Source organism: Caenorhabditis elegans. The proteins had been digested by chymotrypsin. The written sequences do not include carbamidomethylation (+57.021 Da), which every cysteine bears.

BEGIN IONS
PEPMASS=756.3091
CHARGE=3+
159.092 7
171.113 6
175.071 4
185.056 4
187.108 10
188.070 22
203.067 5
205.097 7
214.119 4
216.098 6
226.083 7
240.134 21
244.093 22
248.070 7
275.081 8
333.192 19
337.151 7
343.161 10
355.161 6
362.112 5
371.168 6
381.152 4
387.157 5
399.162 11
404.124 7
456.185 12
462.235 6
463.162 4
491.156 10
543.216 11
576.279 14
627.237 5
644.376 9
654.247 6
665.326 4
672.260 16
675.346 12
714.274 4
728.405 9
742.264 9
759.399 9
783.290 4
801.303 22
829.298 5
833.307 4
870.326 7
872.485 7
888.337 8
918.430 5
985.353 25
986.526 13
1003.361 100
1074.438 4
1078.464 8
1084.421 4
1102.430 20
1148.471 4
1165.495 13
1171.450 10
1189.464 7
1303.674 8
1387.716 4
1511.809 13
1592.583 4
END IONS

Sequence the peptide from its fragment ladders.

The neutral mass calculated from the precursor m/z 756.3091 and charge 3+ is 2265.905 Da.

Start at 19.018 (water plus a proton) and follow the y series from the C-terminus:
y1 205.097: +186.079 = W
y2 333.192: +128.095 = K
y3 462.235: +129.043 = E
y4 576.279: +114.044 = N
y5 675.346: +99.067 = V
y7 918.430: +243.084 = maybe D + Q, or E + N, or G + W; order not shown
y8 1078.464: +160.034 = C(+57.02)
y9 1165.495: +87.031 = S
Subtract the last y ion from the whole peptide (MH+): 1101.42 = residues not identified by this step

b series (read from the N-terminus; start 1.007, a proton):
b2 175.071: +174.064 = maybe S + S
b4 399.162: +224.091 = maybe H + S; order not shown
b5 456.185: +57.023 = G
b6 543.216: +87.031 = S
b7 672.260: +129.044 = E
b8 801.303: +129.043 = E
b9 888.337: +87.034 = S
b10 1003.361: +115.024 = D
b11 1102.430: +99.069 = V
b12 1189.464: +87.034 = S
b 1592.583: +403.119 = residues not identified by this step

From these steps alone: [174.064][224.091]GSEESDVSC[243.084]VNEKW.

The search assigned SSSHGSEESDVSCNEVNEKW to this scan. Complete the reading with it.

Gap 174.064 -> SS (174.064)
Gap 224.091 -> SH (224.091)
Gap 243.084 -> NE (243.086)
The whole peptide comes to 2265.908 Da, against 2265.905 measured.

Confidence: 0.99
Peak assignments: immonium W = 159.092 | b(2)+ = 175.071 | internal-SD-H2O = 185.056 | internal-VS = 187.108 | internal-SD = 203.067 | y(1)+ = 205.097 | internal-VN = 214.119 | b(3)-H2O+ = 244.093 | internal-SC = 248.070 | internal-CN = 275.081 | y(2)+ = 333.192 | internal-NEV = 343.161 | internal-SCN = 362.112 | a(4)+ = 371.168 | b(4)-H2O+ = 381.152 | b(4)+ = 399.162 | internal-CNE = 404.124 | b(5)+ = 456.185 | y(3)+ = 462.235 | internal-SCNE = 491.156 | b(6)+ = 543.216 | y(4)+ = 576.279 | b(7)-H2O+ = 654.247 | b(7)+ = 672.260 | y(5)+ = 675.346 | b(8)-H2O+ = 783.290 | b(8)+ = 801.303 | b(9)-H2O+ = 870.326 | b(9)+ = 888.337 | y(7)+ = 918.430 | b(10)-H2O+ = 985.353 | b(10)+ = 1003.361 | a(11)+ = 1074.438 | y(8)+ = 1078.464 | b(11)-H2O+ = 1084.421 | b(11)+ = 1102.430 | y(9)-NH3+ = 1148.471 | y(9)+ = 1165.495 | b(12)-H2O+ = 1171.450 | b(12)+ = 1189.464 | b(15)+ = 1592.583